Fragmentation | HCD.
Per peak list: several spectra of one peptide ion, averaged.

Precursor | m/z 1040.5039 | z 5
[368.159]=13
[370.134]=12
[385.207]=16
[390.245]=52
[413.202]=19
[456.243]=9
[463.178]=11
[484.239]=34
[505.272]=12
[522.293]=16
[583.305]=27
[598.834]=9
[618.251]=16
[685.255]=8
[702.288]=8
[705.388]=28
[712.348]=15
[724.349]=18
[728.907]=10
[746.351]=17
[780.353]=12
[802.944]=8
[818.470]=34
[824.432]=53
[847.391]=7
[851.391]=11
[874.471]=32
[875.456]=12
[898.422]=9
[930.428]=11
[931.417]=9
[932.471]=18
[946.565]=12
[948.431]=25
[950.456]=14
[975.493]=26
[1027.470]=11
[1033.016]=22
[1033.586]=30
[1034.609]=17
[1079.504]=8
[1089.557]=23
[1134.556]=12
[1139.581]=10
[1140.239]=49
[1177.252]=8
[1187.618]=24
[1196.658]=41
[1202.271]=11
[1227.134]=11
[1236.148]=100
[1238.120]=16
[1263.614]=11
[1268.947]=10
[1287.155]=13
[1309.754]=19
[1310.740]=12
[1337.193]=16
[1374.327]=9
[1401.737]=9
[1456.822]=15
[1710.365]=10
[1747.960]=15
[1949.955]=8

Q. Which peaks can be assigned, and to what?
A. y3 390.245; y4 505.272; y6 705.388; y7 818.470; y8 946.565; y9 1033.586; y10 1196.658; y10^2+ 598.834; y11 1309.754; y12 1456.822; y12^2+ 728.907; y15 1747.960; y15^2+ 874.471; y17^2+ 975.493; y18^2+ 1033.016; y19^2+ 1089.557; y21^2+ 1187.618; y22^2+ 1236.148; y22^3+ 824.432; y24^2+ 1337.193; y30^3+ 1140.239; y34^3+ 1268.947; b3 368.159; b7 780.353; b8 851.391; b9 950.456; b10 1079.504; y22-H2O^2+ 1227.134; PSDI internal 413.202; YPSD internal 463.178; PSDIA internal 484.239; PPVLD internal 522.293; PSDIAV internal 583.305; PENNY internal 618.251; PENNYK internal 746.351; y11 13C 1310.740

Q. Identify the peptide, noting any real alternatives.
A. GFYPSDIAVEWESNGQPENNYKTTPPVLDSDGSFFLYSKLTVDKSR
Posterior probability: 99%
Alternatives: none in contention

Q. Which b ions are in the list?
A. b3, b7, b8, b9 and b10.

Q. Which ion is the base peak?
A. m/z 1236.148 is labelled y22^2+, which refers to the last 22 residues (PPVLDSDGSFFLYSKLTVDKSR), charge 2+.

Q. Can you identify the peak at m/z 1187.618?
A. m/z 1187.618 corresponds to y21^2+, i.e. the last 21 residues (PVLDSDGSFFLYSKLTVDKSR), charge 2+.